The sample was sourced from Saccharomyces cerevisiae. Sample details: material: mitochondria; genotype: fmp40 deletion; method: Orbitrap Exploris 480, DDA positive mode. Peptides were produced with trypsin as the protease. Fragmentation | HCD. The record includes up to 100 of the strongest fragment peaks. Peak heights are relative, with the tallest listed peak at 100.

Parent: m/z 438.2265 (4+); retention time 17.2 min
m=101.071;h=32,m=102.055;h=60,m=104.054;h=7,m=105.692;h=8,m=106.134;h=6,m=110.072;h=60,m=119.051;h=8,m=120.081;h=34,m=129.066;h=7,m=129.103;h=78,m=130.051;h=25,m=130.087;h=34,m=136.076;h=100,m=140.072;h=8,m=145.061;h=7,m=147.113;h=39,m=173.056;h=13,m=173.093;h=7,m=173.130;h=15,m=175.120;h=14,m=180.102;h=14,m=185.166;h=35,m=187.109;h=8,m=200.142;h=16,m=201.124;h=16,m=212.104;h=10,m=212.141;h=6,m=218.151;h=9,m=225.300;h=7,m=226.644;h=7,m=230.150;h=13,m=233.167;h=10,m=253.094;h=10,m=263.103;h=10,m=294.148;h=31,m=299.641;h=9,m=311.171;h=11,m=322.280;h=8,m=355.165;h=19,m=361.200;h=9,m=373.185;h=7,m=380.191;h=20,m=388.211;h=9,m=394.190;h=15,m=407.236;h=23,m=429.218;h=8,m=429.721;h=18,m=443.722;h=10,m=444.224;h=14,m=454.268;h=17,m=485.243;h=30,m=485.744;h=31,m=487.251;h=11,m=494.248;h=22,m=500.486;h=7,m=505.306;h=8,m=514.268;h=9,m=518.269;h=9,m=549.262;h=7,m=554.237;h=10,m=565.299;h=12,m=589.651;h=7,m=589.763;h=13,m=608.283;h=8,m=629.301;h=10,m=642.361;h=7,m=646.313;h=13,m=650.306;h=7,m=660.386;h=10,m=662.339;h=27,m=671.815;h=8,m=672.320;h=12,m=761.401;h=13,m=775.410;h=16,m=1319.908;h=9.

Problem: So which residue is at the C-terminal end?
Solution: Residue: lysine (K).

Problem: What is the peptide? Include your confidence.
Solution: {"IFHDHHVTVEQLM[+15.9949]K": "99%"}

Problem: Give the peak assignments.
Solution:
imm. Q: 101.071
imm. E: 102.055
imm. M: 104.054
imm. H: 110.072
imm. F: 120.081
y1-18: 129.103
y1-17: 130.087
y1: 147.113
y2-64: 230.150
a2: 233.167
y2: 294.148
y12(4+): 373.185
b6(2+): 394.190
y3: 407.236
b7(2+): 443.722
b8-18(2+): 485.243
b8-18(2+) iso1: 485.744
b8(2+): 494.248
y4-17: 518.269
y5-18: 646.313
b5: 650.306
b11(2+): 672.320